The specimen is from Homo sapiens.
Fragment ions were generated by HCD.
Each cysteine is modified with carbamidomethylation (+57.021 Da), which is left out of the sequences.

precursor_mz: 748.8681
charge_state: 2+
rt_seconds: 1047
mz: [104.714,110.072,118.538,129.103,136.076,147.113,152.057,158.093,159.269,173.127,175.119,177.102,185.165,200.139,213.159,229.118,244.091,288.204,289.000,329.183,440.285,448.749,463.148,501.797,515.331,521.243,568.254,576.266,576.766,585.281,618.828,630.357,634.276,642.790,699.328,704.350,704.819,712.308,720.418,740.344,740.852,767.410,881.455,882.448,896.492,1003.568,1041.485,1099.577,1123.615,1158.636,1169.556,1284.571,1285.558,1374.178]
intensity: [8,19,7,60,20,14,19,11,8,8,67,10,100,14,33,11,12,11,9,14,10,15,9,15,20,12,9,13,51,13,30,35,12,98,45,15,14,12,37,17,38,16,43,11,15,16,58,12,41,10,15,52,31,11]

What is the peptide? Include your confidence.
#1 VIDQCNHDNILR | confident

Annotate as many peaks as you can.
175.119	y(1)
288.204	y(2)
515.331	y(4)
630.357	y(5)
767.410	y(6)
881.455	y(7)
1041.485	y(8)
521.243	y(8)^2+
1169.556	y(9)
585.281	y(9)^2+
1284.571	y(10)
642.790	y(10)^2+
699.328	y(11)^2+
213.159	b(2)
158.093	y(1)-NH3
576.266	y(9)-H2O^2+
576.766	y(9)-NH3^2+
634.276	y(10)-NH3^2+
712.308	b(6)-H2O
185.165	a(2)
740.344	prec-NH3^2+
229.118	int. ID
244.091	int. DQ
110.072	immonium H

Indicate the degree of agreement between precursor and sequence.
By calculation the m/z is 748.8674, which means an error of +1.0 ppm.